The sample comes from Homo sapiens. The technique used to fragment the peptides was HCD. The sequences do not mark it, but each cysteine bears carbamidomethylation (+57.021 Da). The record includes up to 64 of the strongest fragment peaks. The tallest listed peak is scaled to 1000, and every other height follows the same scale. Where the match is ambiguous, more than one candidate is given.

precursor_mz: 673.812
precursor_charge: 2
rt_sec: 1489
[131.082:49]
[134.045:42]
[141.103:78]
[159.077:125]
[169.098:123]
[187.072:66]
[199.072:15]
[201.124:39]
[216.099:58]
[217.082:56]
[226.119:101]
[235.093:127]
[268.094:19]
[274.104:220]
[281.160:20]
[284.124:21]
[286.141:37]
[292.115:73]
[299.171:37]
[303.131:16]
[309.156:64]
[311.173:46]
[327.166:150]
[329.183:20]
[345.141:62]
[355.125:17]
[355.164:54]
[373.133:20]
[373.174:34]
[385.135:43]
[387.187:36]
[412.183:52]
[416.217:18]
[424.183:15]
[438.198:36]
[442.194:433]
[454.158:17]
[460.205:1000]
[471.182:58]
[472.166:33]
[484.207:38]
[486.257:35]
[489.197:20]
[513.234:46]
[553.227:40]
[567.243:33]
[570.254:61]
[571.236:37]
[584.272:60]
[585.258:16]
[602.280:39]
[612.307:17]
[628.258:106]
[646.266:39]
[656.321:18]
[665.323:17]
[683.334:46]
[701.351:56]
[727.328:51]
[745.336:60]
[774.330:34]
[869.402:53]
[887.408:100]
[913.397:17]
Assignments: internal-GT-CO (131.082) | y1 (134.045) | internal-PA-CO (141.103) | internal-GT (159.077) | internal-PA (169.098) | internal-GE (187.072) | b2 (201.124) | internal-SQ (216.099) | y2-H2O (217.082) | internal-PAG (226.119) | y2 (235.093) | y3-H2O (274.104) | internal-GEP (284.124) | internal-GEV (286.141) | y3 (292.115) | internal-SQS (303.131) | b3-H2O (311.173) | internal-PAGT (327.166) | b3 (329.183) | y4-H2O (345.141) | internal-GEPA (355.164) | internal-SGEV (373.174) | b4 (416.217) | y5-H2O (442.194) | y5 (460.205) | y6-H2O (571.236) | b6-H2O (584.272) | b6-NH3 (585.258) | b6 (602.280) | y7-H2O (628.258) | y7 (646.266) | b7-H2O (683.334) | b7 (701.351) | y8-H2O (727.328) | y8 (745.336) | b9-H2O (869.402) | b9 (887.408) | y10-H2O (913.397)
Proposed peptide: LSQSGEVGEPAGTD, very high, 99%
Chemical formula: C54H87N15O25
Share of listed intensity explained: 82%
Source protein: Fermitin family homolog 3 (FERMT3, Q86UX7)
Protein's organism: Homo sapiens
Measured neutral mass: 1345.609 Da
Order not fixed by the main ion series: L1-S2, G5-E6, G8-E9, P10-A11